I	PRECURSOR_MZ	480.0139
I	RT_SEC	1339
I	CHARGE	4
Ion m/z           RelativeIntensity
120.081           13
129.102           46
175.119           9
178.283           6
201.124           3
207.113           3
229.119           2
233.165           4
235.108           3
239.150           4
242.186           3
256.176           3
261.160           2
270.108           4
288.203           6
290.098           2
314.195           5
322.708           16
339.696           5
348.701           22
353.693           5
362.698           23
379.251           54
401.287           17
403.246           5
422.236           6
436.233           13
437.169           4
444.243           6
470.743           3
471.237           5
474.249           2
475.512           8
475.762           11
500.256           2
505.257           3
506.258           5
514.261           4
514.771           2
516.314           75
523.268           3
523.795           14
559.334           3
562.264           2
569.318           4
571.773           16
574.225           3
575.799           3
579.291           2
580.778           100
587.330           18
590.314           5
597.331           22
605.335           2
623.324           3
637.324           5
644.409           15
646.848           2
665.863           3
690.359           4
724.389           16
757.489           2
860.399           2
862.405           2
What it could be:
- VRFPSHFSSDLKDLLR [99%]
Formula: C87H137N25O24
Error: -0.2 ppm
Matched intensity: 80%
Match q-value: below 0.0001
Measured neutral mass: 1916.026 Da
Order taken from the database: V1-R2, P4-S5
Fragment matches:
175.119: y1
288.203: y2
401.287: y3
516.314: y4
644.409: y5
322.708: y5^2
757.489: y6
379.251: y6^2
523.795: y9^2
597.331: y10^2
665.863: y11^2
444.243: y11^3
256.176: b2
403.246: b3
587.330: b5
724.389: b6
362.698: b6^2
436.233: b7^2
523.268: b9^2
580.778: b10^2
637.324: b11^2
506.258: b13^3
314.195: y5-NH3^2
239.150: b2-NH3
120.081: b2-NH3^2
569.318: b5-H2O
353.693: b6-H2O^2
470.743: b8-H2O^2
471.237: b8-NH3^2
514.261: b9-H2O^2
571.773: b10-H2O^2
559.334: a5
475.512: p-H2O^4
475.762: p-NH3^4
201.124: internal-DL-CO
207.113: internal-FS-CO
229.119: internal-DL
235.108: internal-FS
242.186: internal-LK
290.098: internal-SSD
437.169: internal-FSSD

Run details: Species of origin: Mus musculus. The sample: material: chromatoid body from testis; genotype: control (Smg6 floxed, Ngn3-Cre negative); extract: DDX4 immunoprecipitation (chromatoid body isolation). Digestion was done with trypsin. Recorded with HCD fragmentation (instrument: LTQ Orbitrap Elite).